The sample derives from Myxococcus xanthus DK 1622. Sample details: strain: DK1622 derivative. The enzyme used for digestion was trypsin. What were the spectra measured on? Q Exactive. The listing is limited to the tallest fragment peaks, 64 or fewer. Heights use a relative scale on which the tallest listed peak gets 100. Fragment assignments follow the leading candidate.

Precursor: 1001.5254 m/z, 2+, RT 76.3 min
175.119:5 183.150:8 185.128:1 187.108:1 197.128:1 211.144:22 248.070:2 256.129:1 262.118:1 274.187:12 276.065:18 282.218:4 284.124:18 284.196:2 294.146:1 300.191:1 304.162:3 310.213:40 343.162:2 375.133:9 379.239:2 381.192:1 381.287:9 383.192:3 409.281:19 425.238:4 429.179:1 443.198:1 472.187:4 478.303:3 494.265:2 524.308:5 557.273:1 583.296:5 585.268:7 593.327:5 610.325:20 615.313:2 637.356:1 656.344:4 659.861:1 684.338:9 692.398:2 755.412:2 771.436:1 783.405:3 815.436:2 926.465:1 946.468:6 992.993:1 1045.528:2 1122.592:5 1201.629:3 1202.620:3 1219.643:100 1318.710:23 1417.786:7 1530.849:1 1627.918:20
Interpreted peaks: 175.119 is y1 | 183.150 is int. PL-CO | 197.128 is int. VP | 211.144 is int. PL | 248.070 is a2 | 274.187 is y2 | 276.065 is b2 | 310.213 is int. VPL | 375.133 is b3 | 409.281 is int. VPLV | 472.187 is b4 | 557.273 is a5 | 583.296 is y5 | 585.268 is b5 | 610.325 is y11++ | 637.356 is int. PPVTLE | 656.344 is a6 | 659.861 is y12++ | 684.338 is b6 | 755.412 is a7 | 783.405 is b7 | 926.465 is y8 | 1122.592 is y10 | 1201.629 is y11-H2O | 1202.620 is y11-NH3 | 1219.643 is y11 | 1318.710 is y12 | 1417.786 is y13 | 1627.918 is y15
Putative IDs:
1. DC(cam)VPLVVPPVTLEGHDVR 99%
Theoretical neutral mass: 2001.0353 Da
Precursor mass error: +0.4 ppm
Share of listed intensity explained: 80%
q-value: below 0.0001
Protein's organism: Myxococcus xanthus
Neutral mass: 2001.036 Da
Residues the ladder does not order: D1-C2, P9-V10, T11-E13, G14-D16